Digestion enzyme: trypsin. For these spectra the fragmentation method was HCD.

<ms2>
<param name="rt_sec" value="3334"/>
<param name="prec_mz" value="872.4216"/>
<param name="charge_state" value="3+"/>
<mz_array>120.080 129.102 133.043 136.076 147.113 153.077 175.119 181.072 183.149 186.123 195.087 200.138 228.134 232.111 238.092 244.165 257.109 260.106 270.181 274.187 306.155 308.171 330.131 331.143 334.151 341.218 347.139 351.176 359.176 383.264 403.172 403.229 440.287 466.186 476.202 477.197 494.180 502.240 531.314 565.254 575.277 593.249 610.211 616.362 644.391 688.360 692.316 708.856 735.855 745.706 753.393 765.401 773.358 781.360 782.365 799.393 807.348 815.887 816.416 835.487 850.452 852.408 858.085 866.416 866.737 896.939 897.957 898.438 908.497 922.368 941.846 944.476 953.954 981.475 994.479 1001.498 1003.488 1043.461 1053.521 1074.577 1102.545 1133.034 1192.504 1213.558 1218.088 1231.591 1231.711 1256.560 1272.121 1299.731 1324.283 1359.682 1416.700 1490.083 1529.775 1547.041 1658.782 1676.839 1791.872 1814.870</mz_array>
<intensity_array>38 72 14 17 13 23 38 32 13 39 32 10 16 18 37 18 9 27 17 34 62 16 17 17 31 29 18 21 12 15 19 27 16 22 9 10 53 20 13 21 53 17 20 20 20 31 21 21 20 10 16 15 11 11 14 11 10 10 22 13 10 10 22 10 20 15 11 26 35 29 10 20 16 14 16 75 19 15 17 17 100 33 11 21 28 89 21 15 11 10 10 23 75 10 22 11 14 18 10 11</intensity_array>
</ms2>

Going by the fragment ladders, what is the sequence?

The precursor at m/z 872.4216, charge 3+, has a neutral mass of 2614.243 Da.

Beginning at water plus a proton (19.018), read the y ions from the C-terminus:
y1 175.119: +156.101 = R
y2 274.187: +99.068 = V
y3 403.229: +129.042 = E
y5 575.277: +172.048 = tentatively D + G, order unknown
y6 688.360: +113.083 = L/I
y7 816.416: +128.056 = Q
y8 944.476: +128.060 = Q
y9 1001.498: +57.022 = G
y10 1102.545: +101.047 = T
y11 1231.591: +129.046 = E
y12 1359.682: +128.091 = K
y13 1416.700: +57.018 = G
y14 1529.775: +113.075 = L/I
y15 1676.839: +147.064 = F
y16 1791.872: +115.033 = D
What is left from the last y ion to MH+: 823.38 = a gap (residues unknown)

b-ion ladder, read starting at the N-terminus, from a single proton (1.007):
b1 181.072: +180.065 = H with the terminal +43.01
b2 238.092: +57.020 = G
b3 351.176: +113.084 = L/I
b ion 1256.560: +905.384 = a gap (residues unknown)

Between the cleavages of b 351.176 and y 1791.872, by the precursor mass: 473.21 = a gap (residues unknown)

Putting the steps together: (+43.01)-HGL(473.21 Da)DFLGKETGQQL(172.048 Da)EVR. This is not a full sequence. L stands for leucine or isoleucine, which have the same mass.

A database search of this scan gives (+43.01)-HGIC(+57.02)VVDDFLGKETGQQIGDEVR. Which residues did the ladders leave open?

The gap of 473.21 is C(+57.02)VVD, calculated 473.194.
The gap of 172.048 is GD, calculated 172.048.
Its calculated mass is 2614.245 Da, and the precursor gives 2614.243.

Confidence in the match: almost certain
Fragment matches:
175.119,y1+
274.187,y2+
403.229,y3+
575.277,y5+
688.360,y6+
816.416,y7+
944.476,y8+
1001.498,y9+
1102.545,y10+
1231.591,y11+
1359.682,y12+
1416.700,y13+
708.856,y13++
1529.775,y14+
765.401,y14++
1676.839,y15+
1791.872,y16+
953.954,y17++
1003.488,y18++
1133.034,y20++
1218.088,y22++
181.072,b1+
238.092,b2+
351.176,b3+
1256.560,b11+
799.393,y7-NH3+
1213.558,y11-H2O+
994.479,y18-H2O++
153.077,a1+
866.416,precursor-H2O+++
866.737,precursor-NH3+++
186.123,internal-GK
232.111,internal-C(+57.02)V-CO
260.106,internal-C(+57.02)V
330.131,internal-VDD
331.143,internal-GIC(+57.02)
359.176,internal-C(+57.02)VV
477.197,internal-VDDF
120.080,immonium F
133.043,immonium C(cam)